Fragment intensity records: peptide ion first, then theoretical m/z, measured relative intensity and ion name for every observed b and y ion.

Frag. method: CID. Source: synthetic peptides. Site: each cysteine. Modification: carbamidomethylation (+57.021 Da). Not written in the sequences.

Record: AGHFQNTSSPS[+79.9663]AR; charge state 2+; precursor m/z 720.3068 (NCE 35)
(246.156, 14%) <y2>,(266.125, 23%) <b3>,(378.675, 3%) <b7++>,(393.163, 10%) <y7++>,(413.193, 56%) <b4>
(422.191, 3%) <b8++>,(450.185, 3%) <y8++>,(510.207, 39%) <y4>,(514.214, 4%) <y9++>,(541.252, 37%) <b5>
(587.748, 14%) <y10++>,(597.239, 17%) <y5>,(597.732, 7%) <b11++>,(633.251, 2%) <b12++>,(655.295, 29%) <b6>
(656.278, 79%) <y11++>,(684.271, 41%) <y6>,(756.342, 17%) <b7>,(785.319, 14%) <y7>,(843.374, 30%) <b8>
(899.362, 25%) <y8>,(930.406, 100%) <b9>,(1027.420, 11%) <y9>,(1174.489, 14%) <y10>,(1194.458, 5%) <b11>
(1265.495, 21%) <b12>

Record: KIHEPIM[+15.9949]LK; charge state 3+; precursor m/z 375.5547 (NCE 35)
(147.113, 5%) <y1>,(190.126, 2%) <b3++>,(242.186, 2%) <b2>,(254.648, 39%) <b4++>,(260.197, 12%) <y2>
(303.174, 2%) <b5++>,(309.188, 100%) <y5++>,(359.716, 7%) <b6++>,(379.245, 8%) <b3>,(407.232, 20%) <y3>
(433.234, 4%) <b7++>,(442.239, 5%) <y7++>,(489.776, 16%) <b8++>,(498.781, 34%) <y8++>,(508.288, 15%) <b4>
(520.316, 7%) <y4>,(617.369, 69%) <y5>,(746.412, 3%) <y6>

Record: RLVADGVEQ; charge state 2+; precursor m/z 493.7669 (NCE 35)
(147.076, 11%) <y1>,(270.192, 2%) <b2>,(276.119, 26%) <y2>,(306.677, 4%) <b6++>,(356.211, 5%) <b7++>
(369.261, 13%) <b3>,(375.187, 2%) <y3>,(420.732, 16%) <b8++>,(432.209, 9%) <y4>,(440.298, 12%) <b4>
(547.236, 7%) <y5>,(555.325, 11%) <b5>,(612.346, 4%) <b6>,(618.273, 13%) <y6>,(711.415, 93%) <b7>
(717.341, 2%) <y7>,(840.457, 100%) <b8>

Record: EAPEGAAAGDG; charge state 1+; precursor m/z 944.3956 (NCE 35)
(390.162, 1%) <y5>,(427.182, 2%) <b4>,(461.199, 1%) <y6>,(518.221, 4%) <y7>,(555.241, 9%) <b6>
(626.278, 19%) <b7>,(697.315, 40%) <b8>,(744.316, 100%) <y9>,(754.337, 12%) <b9>,(869.364, 25%) <b10>

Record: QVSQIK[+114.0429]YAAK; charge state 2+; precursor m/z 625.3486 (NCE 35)
(218.150, 17%) <y2>,(228.134, 14%) <b2>,(289.187, 24%) <y3>,(315.166, 3%) <b3>,(347.698, 3%) <y5++>
(443.225, 7%) <b4>,(452.250, 73%) <y4>,(468.269, 11%) <y7++>,(481.259, 4%) <b7++>,(511.785, 100%) <y8++>
(516.777, 4%) <b8++>,(552.296, 6%) <b9++>,(556.309, 13%) <b5>,(561.319, 16%) <y9++>,(694.388, 99%) <y5>
(798.447, 11%) <b6>,(807.472, 43%) <y6>,(935.531, 10%) <y7>,(961.510, 6%) <b7>,(1022.563, 81%) <y8>
(1032.547, 6%) <b8>,(1103.584, 12%) <b9>,(1121.631, 2%) <y9>

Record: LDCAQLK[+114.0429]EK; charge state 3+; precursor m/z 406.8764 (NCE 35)
(147.113, 6%) <y1>,(229.118, 22%) <b2>,(259.650, 8%) <y3++>,(276.155, 59%) <y2>,(316.192, 17%) <y4++>
(380.222, 4%) <y5++>,(389.149, 12%) <b3>,(415.740, 8%) <y6++>,(460.186, 19%) <b4>,(472.237, 23%) <b7++>
(495.755, 71%) <y7++>,(518.293, 77%) <y3>,(536.758, 5%) <b8++>,(553.269, 100%) <y8++>,(588.245, 57%) <b5>
(631.377, 44%) <y4>,(701.329, 12%) <b6>,(759.436, 3%) <y5>,(830.473, 5%) <y6>

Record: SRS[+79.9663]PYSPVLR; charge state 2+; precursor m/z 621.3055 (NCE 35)
(175.119, 6%) <y1>,(244.140, 9%) <b2>,(286.182, 1%) <y5++>,(288.203, 3%) <y2>,(379.647, 2%) <b6++>
(387.271, 1%) <y3>,(411.139, 42%) <b3>,(416.240, 3%) <y7++>,(477.708, 1%) <b8++>,(484.324, 28%) <y4>
(508.192, 2%) <b4>,(534.250, 3%) <b9++>,(571.356, 15%) <y5>,(577.790, 3%) <y9++>,(671.255, 5%) <b5>
(734.420, 2%) <y6>,(758.287, 1%) <b6>,(831.472, 100%) <y7>,(954.408, 3%) <b8>,(998.471, 3%) <y8>
(1067.492, 5%) <b9>

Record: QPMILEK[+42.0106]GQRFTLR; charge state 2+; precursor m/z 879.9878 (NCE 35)
(288.203, 4%) <y2>,(357.159, 4%) <b3>,(389.251, 9%) <y3>,(439.254, 2%) <y7++>,(470.243, 6%) <b4>
(524.307, 59%) <y8++>,(534.281, 2%) <b9++>,(536.319, 32%) <y4>,(583.327, 5%) <b5>,(588.828, 6%) <y9++>
(612.332, 3%) <b10++>,(645.370, 12%) <y10++>,(685.866, 2%) <b11++>,(692.420, 9%) <y5>,(701.912, 11%) <y11++>
(712.370, 13%) <b6>,(736.390, 9%) <b12++>,(767.432, 100%) <y12++>,(792.932, 43%) <b13++>,(815.958, 30%) <y13++>
(820.479, 8%) <y6>,(939.497, 4%) <b8>,(1047.606, 54%) <y8>,(1067.555, 3%) <b9>,(1176.648, 8%) <y9>
(1223.656, 13%) <b10>,(1289.732, 7%) <y10>,(1370.725, 4%) <b11>,(1402.817, 9%) <y11>,(1471.773, 8%) <b12>
(1533.857, 2%) <y12>,(1584.857, 49%) <b13>

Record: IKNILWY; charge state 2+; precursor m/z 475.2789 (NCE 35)
(182.081, 45%) <y1>,(242.186, 10%) <b2>,(356.229, 4%) <b3>,(368.160, 72%) <y2>,(384.742, 26%) <b6++>
(418.737, 2%) <y6++>,(469.313, 10%) <b4>,(481.245, 4%) <y3>,(582.397, 74%) <b5>,(594.329, 1%) <y4>
(708.372, 12%) <y5>,(768.477, 100%) <b6>,(836.466, 8%) <y6>

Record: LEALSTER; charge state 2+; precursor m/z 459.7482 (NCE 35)
(175.119, 2%) <y1>,(243.134, 45%) <b2>,(303.166, 1%) <y5++>,(304.162, 2%) <y2>,(314.171, 19%) <b3>
(403.206, 1%) <y7++>,(405.209, 6%) <y3>,(427.255, 14%) <b4>,(492.241, 33%) <y4>,(514.287, 3%) <b5>
(605.325, 19%) <y5>,(676.362, 100%) <y6>,(744.377, 3%) <b7>,(805.405, 5%) <y7>

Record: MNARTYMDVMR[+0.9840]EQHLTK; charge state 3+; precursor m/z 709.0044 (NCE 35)
(248.160, 2%) <y2>,(361.245, 1%) <y3>,(369.174, 1%) <b6++>,(456.749, 1%) <y7++>,(492.207, 3%) <b8++>
(498.303, 3%) <y4>,(522.269, 1%) <y8++>,(541.742, 2%) <b9++>,(571.803, 3%) <y9++>,(607.262, 2%) <b10++>
(626.362, 3%) <y5>,(694.837, 100%) <y11++>,(737.340, 2%) <b6>,(755.405, 9%) <y6>,(826.892, 2%) <y13++>
(868.380, 2%) <b7>,(882.884, 3%) <b14++>,(912.490, 2%) <y7>,(939.426, 5%) <b15++>,(940.461, 7%) <y15++>
(983.407, 8%) <b8>,(989.950, 3%) <b16++>,(1043.530, 1%) <y8>,(1082.476, 7%) <b9>,(1213.516, 3%) <b10>

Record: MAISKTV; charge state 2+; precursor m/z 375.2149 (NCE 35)
(118.086, 1%) <y1>,(203.085, 48%) <b2>,(219.134, 2%) <y2>,(274.176, 4%) <y5++>,(316.169, 21%) <b3>
(347.229, 4%) <y3>,(403.201, 3%) <b4>,(434.261, 32%) <y4>,(531.296, 3%) <b5>,(547.345, 100%) <y5>
(618.382, 36%) <y6>,(632.344, 5%) <b6>